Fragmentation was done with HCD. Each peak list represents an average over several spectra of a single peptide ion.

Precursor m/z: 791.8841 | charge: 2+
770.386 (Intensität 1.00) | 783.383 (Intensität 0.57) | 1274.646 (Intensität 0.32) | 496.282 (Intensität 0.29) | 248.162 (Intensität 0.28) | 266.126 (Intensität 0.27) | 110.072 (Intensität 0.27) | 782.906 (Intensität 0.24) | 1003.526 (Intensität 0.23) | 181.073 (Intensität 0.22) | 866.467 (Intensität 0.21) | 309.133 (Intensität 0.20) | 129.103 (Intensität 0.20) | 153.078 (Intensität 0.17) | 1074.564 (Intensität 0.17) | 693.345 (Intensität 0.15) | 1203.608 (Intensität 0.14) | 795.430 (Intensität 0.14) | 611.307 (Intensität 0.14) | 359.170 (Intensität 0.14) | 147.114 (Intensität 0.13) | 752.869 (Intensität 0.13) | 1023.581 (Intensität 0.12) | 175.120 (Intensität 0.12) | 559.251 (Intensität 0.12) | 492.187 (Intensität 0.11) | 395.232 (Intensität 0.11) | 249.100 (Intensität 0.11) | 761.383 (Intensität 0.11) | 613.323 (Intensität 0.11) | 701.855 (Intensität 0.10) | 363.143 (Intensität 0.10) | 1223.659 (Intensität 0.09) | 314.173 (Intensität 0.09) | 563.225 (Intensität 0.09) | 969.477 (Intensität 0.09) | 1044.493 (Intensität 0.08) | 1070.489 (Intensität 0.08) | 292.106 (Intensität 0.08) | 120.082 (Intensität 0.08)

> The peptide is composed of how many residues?
14 amino acid residues.

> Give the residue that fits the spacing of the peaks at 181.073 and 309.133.
With a residue mass of 128.059, glutamine (Q) matches the gap of 128.060.

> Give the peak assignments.
ion	m/z
y1	147.114
y2	248.162
y3	395.232
y4	496.282
y5	611.307
y7	795.430
y8	866.467
y9	1003.526
y10	1074.564
y11	1203.608
y12	1274.646
y13++	701.855
b1	181.073
b2	309.133
y1-H2O	129.103
y13-NH3++	693.345
b2-NH3	292.106
b3-NH3	363.143
b4-NH3	492.187
b5-NH3	563.225
a1	153.078
precursor-NH3++	783.383
imm. H	110.072
imm. F	120.082

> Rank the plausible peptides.
1. (carb)-HQAEAHAAIDTFTK	very strong

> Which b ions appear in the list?
b1 and b2.

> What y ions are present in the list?
y1, y2, y3, y4, y5, y7, y8, y9, y10, y11, y12 and y13.